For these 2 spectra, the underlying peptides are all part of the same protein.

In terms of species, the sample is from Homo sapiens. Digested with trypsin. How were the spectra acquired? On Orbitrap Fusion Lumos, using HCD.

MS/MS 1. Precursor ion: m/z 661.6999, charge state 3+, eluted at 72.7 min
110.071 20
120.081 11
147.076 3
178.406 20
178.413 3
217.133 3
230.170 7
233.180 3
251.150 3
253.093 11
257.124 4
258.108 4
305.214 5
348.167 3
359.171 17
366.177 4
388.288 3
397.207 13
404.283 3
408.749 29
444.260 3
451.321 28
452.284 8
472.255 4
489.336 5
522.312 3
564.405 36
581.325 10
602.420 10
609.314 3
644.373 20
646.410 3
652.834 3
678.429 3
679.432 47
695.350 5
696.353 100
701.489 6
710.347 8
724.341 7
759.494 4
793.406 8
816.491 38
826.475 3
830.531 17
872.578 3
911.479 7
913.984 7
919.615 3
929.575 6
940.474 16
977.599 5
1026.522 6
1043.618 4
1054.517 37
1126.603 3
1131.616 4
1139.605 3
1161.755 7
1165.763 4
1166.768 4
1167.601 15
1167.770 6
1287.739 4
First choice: (tmtpro)-FEDPFNIHDLK(tmtpro) (high)
Fragment matches: {"110.071": "imm. H", "120.081": "imm. F", "251.150": "IH internal", "253.093": "HD internal", "305.214": "intact tag", "359.171": "PFN internal", "366.177": "IHD internal", "408.749": "y4++", "451.321": "y1", "452.284": "b1", "472.255": "PFNI internal", "522.312": "y6++", "564.405": "y2", "581.325": "b2", "609.314": "PFNIH internal", "644.373": "y8++", "652.834": "b8++", "679.432": "y3", "696.353": "b3", "710.347": "b9++", "724.341": "PFNIHD internal", "793.406": "b4", "816.491": "y4", "929.575": "y5", "940.474": "b5", "1026.522": "a6", "1043.618": "y6", "1054.517": "b6", "1139.605": "a7", "1167.601": "b7", "1287.739": "y8"}

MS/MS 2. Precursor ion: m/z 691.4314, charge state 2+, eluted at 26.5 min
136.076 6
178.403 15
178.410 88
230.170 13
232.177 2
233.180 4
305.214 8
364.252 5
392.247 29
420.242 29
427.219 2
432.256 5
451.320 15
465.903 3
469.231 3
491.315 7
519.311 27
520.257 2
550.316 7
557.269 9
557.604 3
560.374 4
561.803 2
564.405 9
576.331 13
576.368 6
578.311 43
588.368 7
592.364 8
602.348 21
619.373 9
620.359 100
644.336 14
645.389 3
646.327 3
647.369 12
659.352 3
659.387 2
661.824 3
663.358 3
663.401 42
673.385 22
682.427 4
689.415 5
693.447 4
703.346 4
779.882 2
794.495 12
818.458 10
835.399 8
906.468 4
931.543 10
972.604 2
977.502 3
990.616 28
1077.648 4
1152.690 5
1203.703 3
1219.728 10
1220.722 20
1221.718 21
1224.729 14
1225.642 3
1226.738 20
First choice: (tmtpro)-SPVTELK(tmtpro) (fairly high)
Fragment matches: {"305.214": "intact tag", "364.252": "a1", "392.247": "b1", "451.320": "y1", "560.374": "a3", "564.405": "y2", "588.368": "b3", "682.427": "precursor-H2O++", "689.415": "b4", "693.447": "y3", "794.495": "y4", "818.458": "b5", "931.543": "b6", "972.604": "y6-H2O", "990.616": "y6"}

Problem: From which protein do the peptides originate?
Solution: ATP-dependent 6-phosphofructokinase, liver type (PFKL, P17858).

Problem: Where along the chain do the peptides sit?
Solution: FEDPFNIHDLK (595-605), SPVTELK (720-726).

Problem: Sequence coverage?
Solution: Residue count: 18 covered of 780 total (2%).